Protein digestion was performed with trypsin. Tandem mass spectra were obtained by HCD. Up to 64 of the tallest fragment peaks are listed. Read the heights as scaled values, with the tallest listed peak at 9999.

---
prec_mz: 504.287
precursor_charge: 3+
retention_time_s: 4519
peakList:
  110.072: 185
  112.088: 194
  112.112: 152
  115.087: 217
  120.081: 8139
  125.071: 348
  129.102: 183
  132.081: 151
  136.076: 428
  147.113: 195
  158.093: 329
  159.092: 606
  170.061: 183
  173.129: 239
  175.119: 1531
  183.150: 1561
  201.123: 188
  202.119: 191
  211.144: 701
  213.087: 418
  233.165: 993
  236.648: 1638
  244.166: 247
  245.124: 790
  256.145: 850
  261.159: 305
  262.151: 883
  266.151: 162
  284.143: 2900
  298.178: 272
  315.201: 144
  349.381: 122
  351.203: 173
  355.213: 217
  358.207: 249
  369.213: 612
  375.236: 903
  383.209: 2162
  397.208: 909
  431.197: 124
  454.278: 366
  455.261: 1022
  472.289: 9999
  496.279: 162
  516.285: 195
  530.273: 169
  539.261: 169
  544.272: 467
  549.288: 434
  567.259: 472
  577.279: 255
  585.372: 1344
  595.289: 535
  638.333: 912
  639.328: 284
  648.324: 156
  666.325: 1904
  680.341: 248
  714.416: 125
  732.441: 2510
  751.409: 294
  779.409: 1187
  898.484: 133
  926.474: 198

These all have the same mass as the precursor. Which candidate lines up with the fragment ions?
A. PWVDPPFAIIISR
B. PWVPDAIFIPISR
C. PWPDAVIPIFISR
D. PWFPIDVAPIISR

PWVPDAIFIPISR, labeled B. b and y ions that find a matching peak: 6 for A, 13 for B, 8 for C and 6 for D.

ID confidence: 0.99
Peak identities:
175.119	y1
262.151	y2
375.236	y3
472.289	y4
236.648	y4(2+)
585.372	y5
732.441	y6
284.143	b2
383.209	b3
595.289	b5
666.325	b6
779.409	b7
926.474	b8
158.093	y1-NH3
245.124	y2-NH3
358.207	y3-NH3
454.278	y4-H2O
455.261	y4-NH3
577.279	b5-H2O
256.145	a2
355.213	a3
638.333	a6
751.409	a7
898.484	a8
173.129	IS-CO internal
183.150	IP-CO internal
201.123	IS internal
211.144	IP internal
213.087	PD internal
233.165	IF-CO internal
261.159	IF internal
298.178	PIS internal
397.208	PDAI internal
112.088	immonium R-NH3
120.081	immonium F
159.092	immonium W